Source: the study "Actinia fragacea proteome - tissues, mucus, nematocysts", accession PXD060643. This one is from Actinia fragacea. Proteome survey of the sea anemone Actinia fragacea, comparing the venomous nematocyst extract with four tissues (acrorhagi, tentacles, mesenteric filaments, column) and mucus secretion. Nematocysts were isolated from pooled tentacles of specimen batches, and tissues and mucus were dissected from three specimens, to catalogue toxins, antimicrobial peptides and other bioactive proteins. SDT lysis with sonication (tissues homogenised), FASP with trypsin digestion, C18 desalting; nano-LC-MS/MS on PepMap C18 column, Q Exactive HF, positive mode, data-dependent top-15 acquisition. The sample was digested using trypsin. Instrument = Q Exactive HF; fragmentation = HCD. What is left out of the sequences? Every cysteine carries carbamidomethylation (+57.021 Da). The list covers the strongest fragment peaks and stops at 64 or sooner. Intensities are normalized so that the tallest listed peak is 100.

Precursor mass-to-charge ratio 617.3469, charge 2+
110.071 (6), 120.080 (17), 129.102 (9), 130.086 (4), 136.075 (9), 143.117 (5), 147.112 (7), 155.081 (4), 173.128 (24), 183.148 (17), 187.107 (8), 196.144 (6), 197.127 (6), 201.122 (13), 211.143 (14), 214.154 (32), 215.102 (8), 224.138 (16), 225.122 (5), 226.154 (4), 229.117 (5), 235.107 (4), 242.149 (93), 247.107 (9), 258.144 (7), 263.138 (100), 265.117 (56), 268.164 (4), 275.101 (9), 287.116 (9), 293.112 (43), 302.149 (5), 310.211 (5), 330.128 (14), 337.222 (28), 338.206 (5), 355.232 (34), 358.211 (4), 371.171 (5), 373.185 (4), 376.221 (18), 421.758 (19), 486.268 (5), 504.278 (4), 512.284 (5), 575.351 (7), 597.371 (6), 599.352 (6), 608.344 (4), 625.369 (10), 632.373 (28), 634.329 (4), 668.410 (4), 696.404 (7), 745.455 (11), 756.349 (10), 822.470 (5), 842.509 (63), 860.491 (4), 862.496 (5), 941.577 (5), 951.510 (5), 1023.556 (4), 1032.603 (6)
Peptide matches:
1) EYVPLGPFLAK | 99%
Elemental formula: C61H92N12O15
Monoisotopic mass: 1232.6805 Da
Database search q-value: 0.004
Protein match: Fumarylacetoacetase (LOC116295459, A0A6P8HUT2)
Neutral mass: 1232.679 Da
Cleavage: one end was not made by the enzyme
Order taken from the database: E1-Y2, P7-A10
Fragment annotation: 147.112 y(1), 575.351 y(5), 632.373 y(6), 745.455 y(7), 842.509 y(8), 421.758 y(8)²⁺, 941.577 y(9), 293.112 b(2), 129.102 y(1)-H2O, 130.086 y(1)-NH3, 201.122 y(2)-NH3, 275.101 b(2)-H2O, 265.117 a(2), 608.344 p-H2O²⁺, 268.164 PLG internal, 302.149 GPF internal, 310.211 VPL internal, 358.211 PFL internal, 512.284 PLGPF internal, 625.369 PLGPFL internal, 120.080 imm F, 136.075 imm Y